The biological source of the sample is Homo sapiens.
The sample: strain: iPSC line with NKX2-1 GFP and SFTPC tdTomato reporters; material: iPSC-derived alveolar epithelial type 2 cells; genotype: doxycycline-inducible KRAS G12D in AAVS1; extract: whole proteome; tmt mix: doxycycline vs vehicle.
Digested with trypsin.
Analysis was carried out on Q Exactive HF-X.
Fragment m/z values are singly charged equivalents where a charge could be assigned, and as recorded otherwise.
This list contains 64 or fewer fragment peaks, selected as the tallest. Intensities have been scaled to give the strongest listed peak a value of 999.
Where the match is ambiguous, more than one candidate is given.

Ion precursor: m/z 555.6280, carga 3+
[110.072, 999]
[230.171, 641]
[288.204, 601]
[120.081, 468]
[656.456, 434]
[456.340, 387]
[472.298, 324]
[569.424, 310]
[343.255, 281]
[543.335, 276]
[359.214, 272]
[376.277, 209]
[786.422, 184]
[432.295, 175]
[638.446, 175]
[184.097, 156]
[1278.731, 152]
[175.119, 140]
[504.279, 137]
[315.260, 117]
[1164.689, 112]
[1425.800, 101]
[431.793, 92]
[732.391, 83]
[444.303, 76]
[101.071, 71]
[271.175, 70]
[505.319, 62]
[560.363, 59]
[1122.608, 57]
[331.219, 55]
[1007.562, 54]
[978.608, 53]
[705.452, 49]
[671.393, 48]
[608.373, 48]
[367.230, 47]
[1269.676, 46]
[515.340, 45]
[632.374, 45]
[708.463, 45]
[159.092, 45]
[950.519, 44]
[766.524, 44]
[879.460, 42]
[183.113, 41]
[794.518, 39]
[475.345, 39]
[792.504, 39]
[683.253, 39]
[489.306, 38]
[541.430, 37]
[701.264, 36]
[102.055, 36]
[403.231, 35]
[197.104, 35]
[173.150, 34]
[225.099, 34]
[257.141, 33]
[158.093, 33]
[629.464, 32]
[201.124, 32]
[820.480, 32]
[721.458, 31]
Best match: (tmt)-EIAQDFK(succ)TDLR - 0.90
Chemical formula: C70[13C]4H118N17[15N]O25; Precursor mass error: +0.1 ppm; Intensity explained: 42%; Cleavages seen: 10 of 10; Precursor neutral mass: 1663.862 Da; Order taken from the database: none
Fragment matches: 101.071 -> Imm-Q; 102.055 -> Imm-E; 120.081 -> Imm-F; 158.093 -> y1-NH3+; 175.119 -> y1+; 230.171 -> whole tag; 271.175 -> y2-NH3+; 288.204 -> y2+; 331.219 -> a1+; 359.214 -> b1+; 403.231 -> y3+; 444.303 -> a2+; 472.298 -> b2+; 504.279 -> y4+; 515.340 -> a3+; 543.335 -> b3+; 671.393 -> b4+; 732.391 -> y5+; 786.422 -> b5+; 879.460 -> y6+